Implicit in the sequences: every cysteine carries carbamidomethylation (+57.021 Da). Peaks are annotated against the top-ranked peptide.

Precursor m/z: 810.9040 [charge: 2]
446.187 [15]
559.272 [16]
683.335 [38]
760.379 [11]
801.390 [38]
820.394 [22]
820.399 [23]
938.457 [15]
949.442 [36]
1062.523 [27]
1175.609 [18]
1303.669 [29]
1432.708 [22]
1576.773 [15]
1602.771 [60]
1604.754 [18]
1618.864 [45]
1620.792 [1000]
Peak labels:
  683.335 y5
  820.394 y6 +H
  949.442 y7 +E
  1062.523 y8 +L
  1175.609 y9 +L
  1303.669 y10 +Q
  1432.708 y11 +E
  760.379 y12^2 +S
  446.187 b4
  559.272 b5 +L
  801.390 b7 +LE
  938.457 b8 +H
  1620.792 parent
Candidate: TSEQLLEHWQGHR, very high
Modifications: none
Formula: C70H105N23O22
Intensity explained: 89%
Bond coverage: 8 of 12
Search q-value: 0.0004
Observed mass: 1619.793 Da
Cleavage: one end was not made by the enzyme

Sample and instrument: The biological source of the sample is Chryseobacterium nematophagum. Sample details: material: culture supernatant (secreted proteins); time: overnight culture; extract: TCA precipitation. The digestion used trypsin. Data were collected on timsTOF HT.